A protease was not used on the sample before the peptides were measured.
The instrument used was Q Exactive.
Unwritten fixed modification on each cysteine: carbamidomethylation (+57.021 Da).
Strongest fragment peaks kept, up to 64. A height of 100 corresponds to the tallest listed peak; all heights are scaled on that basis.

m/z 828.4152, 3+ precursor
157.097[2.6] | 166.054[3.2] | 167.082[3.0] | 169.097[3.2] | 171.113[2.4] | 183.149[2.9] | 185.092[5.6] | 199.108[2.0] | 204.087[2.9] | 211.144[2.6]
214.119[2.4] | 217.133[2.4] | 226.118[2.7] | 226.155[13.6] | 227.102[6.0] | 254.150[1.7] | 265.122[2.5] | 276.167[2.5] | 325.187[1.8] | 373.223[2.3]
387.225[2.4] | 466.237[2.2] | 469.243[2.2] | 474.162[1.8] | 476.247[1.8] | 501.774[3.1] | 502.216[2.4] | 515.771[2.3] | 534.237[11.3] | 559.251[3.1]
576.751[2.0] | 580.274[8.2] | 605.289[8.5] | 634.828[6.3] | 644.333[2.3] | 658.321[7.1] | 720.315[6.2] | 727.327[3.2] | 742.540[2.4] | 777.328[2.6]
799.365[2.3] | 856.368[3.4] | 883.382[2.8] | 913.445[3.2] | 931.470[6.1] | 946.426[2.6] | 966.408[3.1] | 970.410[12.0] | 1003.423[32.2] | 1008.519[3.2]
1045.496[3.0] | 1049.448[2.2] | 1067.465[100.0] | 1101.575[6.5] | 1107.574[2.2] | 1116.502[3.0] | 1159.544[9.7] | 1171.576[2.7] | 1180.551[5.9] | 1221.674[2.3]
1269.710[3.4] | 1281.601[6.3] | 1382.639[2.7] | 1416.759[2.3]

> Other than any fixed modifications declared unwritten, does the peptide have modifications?
No, none to report.

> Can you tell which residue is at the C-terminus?
It is threonine (T).

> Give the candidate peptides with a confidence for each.
FPKPPSYNVATTLPSYDEAERT (fairly high, 90%)

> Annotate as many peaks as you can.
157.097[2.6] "int(PS-CO)" | 166.054[3.2] "n/a" | 167.082[3.0] "int(PS-H2O)" | 169.097[3.2] "n/a" | 171.113[2.4] "int(VA)" | 183.149[2.9] "int(LP-CO)" | 185.092[5.6] "int(PS)" | 199.108[2.0] "n/a" | 204.087[2.9] "n/a" | 211.144[2.6] "int(LP)"
214.119[2.4] "int(NV)" | 217.133[2.4] "a2" | 226.118[2.7] "n/a" | 226.155[13.6] "int(PK)" | 227.102[6.0] "n/a" | 254.150[1.7] "n/a" | 265.122[2.5] "n/a" | 276.167[2.5] "y2" | 325.187[1.8] "n/a" | 373.223[2.3] "b3"
387.225[2.4] "int(ATTL)" | 466.237[2.2] "b8 2+" | 469.243[2.2] "n/a" | 474.162[1.8] "n/a" | 476.247[1.8] "y4" | 501.774[3.1] "n/a" | 502.216[2.4] "n/a" | 515.771[2.3] "b9 2+" | 534.237[11.3] "y9 2+" | 559.251[3.1] "int(PPSYN)"
576.751[2.0] "n/a" | 580.274[8.2] "n/a" | 605.289[8.5] "y5" | 634.828[6.3] "n/a" | 644.333[2.3] "n/a" | 658.321[7.1] "int(PPSYNV)" | 720.315[6.2] "y6" | 727.327[3.2] "n/a" | 742.540[2.4] "n/a" | 777.328[2.6] "n/a"
799.365[2.3] "n/a" | 856.368[3.4] "n/a" | 883.382[2.8] "y7" | 913.445[3.2] "n/a" | 931.470[6.1] "b8" | 946.426[2.6] "n/a" | 966.408[3.1] "n/a" | 970.410[12.0] "y8" | 1003.423[32.2] "n/a" | 1008.519[3.2] "n/a"
1045.496[3.0] "n/a" | 1049.448[2.2] "y9-H2O" | 1067.465[100.0] "y9" | 1101.575[6.5] "b10" | 1107.574[2.2] "n/a" | 1116.502[3.0] "n/a" | 1159.544[9.7] "n/a" | 1171.576[2.7] "n/a" | 1180.551[5.9] "y10" | 1221.674[2.3] "n/a"
1269.710[3.4] "n/a" | 1281.601[6.3] "y11" | 1382.639[2.7] "y12" | 1416.759[2.3] "b13"